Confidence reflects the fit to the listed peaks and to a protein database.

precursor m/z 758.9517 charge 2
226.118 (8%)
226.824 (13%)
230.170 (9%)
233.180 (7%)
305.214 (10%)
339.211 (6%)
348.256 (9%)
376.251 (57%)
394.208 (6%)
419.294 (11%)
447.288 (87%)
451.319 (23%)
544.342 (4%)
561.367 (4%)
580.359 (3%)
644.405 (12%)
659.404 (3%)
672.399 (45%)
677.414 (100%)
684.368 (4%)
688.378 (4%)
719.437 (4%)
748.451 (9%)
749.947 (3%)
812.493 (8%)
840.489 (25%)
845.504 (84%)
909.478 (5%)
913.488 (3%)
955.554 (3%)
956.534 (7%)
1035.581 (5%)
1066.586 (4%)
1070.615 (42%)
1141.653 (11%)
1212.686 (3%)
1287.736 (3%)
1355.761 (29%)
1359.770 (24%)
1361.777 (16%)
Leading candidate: (+304.21)-AAPQPAPEK(+304.21), 0.99
Monoisotopic mass: 1515.8906 Da | Error: -1.2 ppm | Share of listed intensity explained: 81% | Bonds covered: 8 of 8 | Measured neutral mass: 1515.889 Da | Stretches of unproven order: none
Identified fragments:
mz,ion
226.12,int PQ
305.21,intact tag
348.26,a1
376.25,b1
394.21,int APQP
419.29,a2
447.29,b2
451.32,y1
544.34,b3
580.36,y2
644.41,a4
659.40,y3-H2O
672.40,b4
677.41,y3
748.45,y4
749.95,precursor-H2O++
812.49,a6
840.49,b6
845.50,y5
955.55,y6-H2O
956.53,y6-NH3
1066.59,b8
1070.62,y7
1141.65,y8

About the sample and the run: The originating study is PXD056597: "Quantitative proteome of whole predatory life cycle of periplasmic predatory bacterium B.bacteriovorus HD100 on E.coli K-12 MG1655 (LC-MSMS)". Derived from Bdellovibrio bacteriovorus HD100. The sample: strain: HD100 and K-12 MG1655; material: cell pellet; genotype: wild type; medium: Ca/HEPES buffer. The proteins had been digested by trypsin. Which instrument? Orbitrap Fusion Lumos.